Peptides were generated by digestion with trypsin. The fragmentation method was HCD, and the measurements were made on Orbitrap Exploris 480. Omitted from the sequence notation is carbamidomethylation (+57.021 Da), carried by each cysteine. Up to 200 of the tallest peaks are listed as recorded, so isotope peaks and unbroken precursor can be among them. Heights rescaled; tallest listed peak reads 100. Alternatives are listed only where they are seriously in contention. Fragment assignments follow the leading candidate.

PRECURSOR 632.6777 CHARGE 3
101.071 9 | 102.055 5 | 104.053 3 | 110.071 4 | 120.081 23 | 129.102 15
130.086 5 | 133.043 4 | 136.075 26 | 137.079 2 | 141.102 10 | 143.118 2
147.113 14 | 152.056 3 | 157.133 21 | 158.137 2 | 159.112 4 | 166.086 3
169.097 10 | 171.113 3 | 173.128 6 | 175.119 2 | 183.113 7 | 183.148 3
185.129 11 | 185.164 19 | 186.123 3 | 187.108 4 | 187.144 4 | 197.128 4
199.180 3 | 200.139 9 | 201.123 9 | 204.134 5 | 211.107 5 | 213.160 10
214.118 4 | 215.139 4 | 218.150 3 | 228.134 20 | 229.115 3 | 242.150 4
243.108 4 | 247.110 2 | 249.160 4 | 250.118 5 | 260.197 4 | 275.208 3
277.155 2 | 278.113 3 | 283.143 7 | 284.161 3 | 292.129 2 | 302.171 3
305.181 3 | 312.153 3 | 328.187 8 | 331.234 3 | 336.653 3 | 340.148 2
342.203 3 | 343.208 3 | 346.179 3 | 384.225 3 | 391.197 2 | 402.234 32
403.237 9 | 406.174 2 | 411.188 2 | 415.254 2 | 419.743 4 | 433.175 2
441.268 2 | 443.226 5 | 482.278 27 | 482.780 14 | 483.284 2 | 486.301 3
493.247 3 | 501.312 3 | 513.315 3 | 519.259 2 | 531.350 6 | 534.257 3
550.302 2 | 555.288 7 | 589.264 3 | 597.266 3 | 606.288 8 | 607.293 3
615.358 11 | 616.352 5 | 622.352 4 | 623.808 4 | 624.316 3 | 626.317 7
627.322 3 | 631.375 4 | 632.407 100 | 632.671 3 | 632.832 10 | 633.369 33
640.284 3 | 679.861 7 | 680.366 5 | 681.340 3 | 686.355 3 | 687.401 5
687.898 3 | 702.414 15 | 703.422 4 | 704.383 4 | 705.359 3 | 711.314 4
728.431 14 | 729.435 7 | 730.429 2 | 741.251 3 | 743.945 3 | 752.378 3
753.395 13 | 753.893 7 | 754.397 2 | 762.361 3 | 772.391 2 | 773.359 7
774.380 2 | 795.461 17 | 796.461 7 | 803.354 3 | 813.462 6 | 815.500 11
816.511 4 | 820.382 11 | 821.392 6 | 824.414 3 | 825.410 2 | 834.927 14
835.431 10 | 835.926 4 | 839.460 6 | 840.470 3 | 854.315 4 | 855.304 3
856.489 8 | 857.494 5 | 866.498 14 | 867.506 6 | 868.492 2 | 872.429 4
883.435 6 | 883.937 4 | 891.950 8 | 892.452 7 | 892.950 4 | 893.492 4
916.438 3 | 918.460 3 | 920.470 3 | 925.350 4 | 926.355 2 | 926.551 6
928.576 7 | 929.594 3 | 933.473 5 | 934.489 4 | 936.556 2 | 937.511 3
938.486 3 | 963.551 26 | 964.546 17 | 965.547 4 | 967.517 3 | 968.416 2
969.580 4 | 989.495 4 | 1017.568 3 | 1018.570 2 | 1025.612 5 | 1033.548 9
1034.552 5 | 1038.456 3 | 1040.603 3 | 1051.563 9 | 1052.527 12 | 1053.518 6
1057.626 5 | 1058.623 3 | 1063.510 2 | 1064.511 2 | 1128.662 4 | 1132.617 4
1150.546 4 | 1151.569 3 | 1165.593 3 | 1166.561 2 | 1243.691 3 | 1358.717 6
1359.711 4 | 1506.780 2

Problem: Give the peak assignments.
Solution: 147.113 (y1), 260.197 (y2), 187.144 (y3²⁺), 531.350 (y5), 795.461 (y7), 866.498 (y8), 963.551 (y9), 482.278 (y9²⁺), 201.123 (b2), 443.226 (b4), 606.288 (b5), 705.359 (b6), 820.382 (b7), 933.473 (b8), 129.102 (y1-H2O), 130.086 (y1-NH3), 183.113 (b2-H2O), 589.264 (b5-NH3), 803.354 (b7-NH3), 916.438 (b8-NH3), 173.128 (a2), 632.671 (precursor³⁺), 328.187 (int(VDL)), 406.174 (int(NQY)), 101.071 (Q immonium), 136.075 (Y immonium), 137.079 (Y immonium isotope), 482.780 (y9²⁺ isotope), 483.284 (y9²⁺ 2nd isotope), 607.293 (b5 isotope), 796.461 (y7 isotope), 821.392 (b7 isotope), 867.506 (y8 isotope), 964.546 (y9 isotope), 965.547 (y9 2nd isotope)

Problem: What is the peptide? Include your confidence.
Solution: VTNQYVDLPAYTGTLLK
Assignment confidence: 99%
Other possibilities: none found
Probably mixed in: INYFDDAELIAEQVKK (3+, m/z 632.66): 228.134 (b2), 275.208 (y2), 391.197 (b3), 631.375 (y5), 702.414 (y6), 815.500 (y7), 928.576 (y8), 1057.626 (y9), 1128.662 (y10), 1243.691 (y11), 1358.717 (y12)